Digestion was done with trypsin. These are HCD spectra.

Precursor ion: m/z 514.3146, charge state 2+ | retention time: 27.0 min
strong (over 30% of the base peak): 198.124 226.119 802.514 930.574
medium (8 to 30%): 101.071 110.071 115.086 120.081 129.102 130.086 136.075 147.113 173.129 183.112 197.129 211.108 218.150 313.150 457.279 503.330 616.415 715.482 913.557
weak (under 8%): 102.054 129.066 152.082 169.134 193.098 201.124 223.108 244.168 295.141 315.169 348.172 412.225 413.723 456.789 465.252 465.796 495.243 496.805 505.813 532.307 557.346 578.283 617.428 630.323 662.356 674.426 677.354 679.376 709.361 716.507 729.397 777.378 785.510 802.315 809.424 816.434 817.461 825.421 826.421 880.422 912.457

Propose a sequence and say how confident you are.
* PQSVLTRVK 99%

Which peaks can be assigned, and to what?
immonium Q: 101.071
y1-H2O: 129.102
y1-NH3: 130.086
y1: 147.113
a2: 198.124
b2: 226.119
b3-H2O: 295.141
b3: 313.150
y8-H2O++: 456.789
y8-NH3++: 457.279
y4: 503.330
y5: 616.415
y6: 715.482
y7: 802.514
y8: 930.574

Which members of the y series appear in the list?
y1, y4, y5, y6, y7 and y8.

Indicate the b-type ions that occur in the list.
b2 and b3.